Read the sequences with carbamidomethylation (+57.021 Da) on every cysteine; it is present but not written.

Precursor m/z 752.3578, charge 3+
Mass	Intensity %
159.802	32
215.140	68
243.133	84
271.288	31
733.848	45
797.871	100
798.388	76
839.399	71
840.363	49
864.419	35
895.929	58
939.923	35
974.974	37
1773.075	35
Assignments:
733.848	y12²⁺
797.871	y14²⁺ +GA
243.133	b2 +LE
215.140	a2
Call: LEASLM(+15.99)GAGYEVLTDDRNER - low
Observed mass: 2254.052 Da

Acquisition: The study's record names Streptococcus pneumoniae TIGR4 and Streptococcus pneumoniae D39. Recorded for this sample: strain: TIGR4; genotype: wild type; material: cell lysate; extract: size-exclusion fractions 4-5, >10 kDa, SDS-PAGE band. Cleaved with trypsin. Which instrument? Q Exactive HF.